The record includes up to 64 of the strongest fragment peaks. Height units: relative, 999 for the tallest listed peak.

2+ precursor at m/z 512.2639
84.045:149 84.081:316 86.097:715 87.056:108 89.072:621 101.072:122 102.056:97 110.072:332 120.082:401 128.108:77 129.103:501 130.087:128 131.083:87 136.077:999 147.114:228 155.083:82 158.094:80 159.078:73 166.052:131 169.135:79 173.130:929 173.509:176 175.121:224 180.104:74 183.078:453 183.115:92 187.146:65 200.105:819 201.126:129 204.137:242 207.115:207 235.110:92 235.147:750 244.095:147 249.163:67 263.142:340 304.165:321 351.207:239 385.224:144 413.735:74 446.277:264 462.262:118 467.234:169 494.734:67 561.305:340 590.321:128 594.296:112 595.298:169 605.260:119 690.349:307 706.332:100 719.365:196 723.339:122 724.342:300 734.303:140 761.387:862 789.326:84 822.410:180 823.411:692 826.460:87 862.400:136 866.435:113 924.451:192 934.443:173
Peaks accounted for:
175.121 → y1
446.277 → y4
561.305 → y5
690.349 → y6
761.387 → y7
924.451 → y8
263.142 → b2
158.094 → y1-NH3
235.147 → a2
84.045 → immonium E-H2O
86.097 → immonium L/I
102.056 → immonium E
136.077 → immonium Y
Putative peptide: VYAEN(deam)GITR
Chance of being right: 99%
Could also be: none
Modified residues: deamidation on N5
Chemical formula: C44H70N12O16
Calculated monoisotopic mass: 1022.5033 Da
Precursor mass error: +9.7 ppm
Intensity explained: 33%
Cleavages seen: 6 of 8
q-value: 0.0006
Residues the ladder does not order: G6-T8

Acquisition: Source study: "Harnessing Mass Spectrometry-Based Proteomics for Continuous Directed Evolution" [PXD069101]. In terms of species, the sample is from Saccharomyces cerevisiae. Sample conditions: method: nano C18 LC, Orbitrap Fusion DDA, label-free. Digestion was done with trypsin. The experiment used HCD for fragmentation.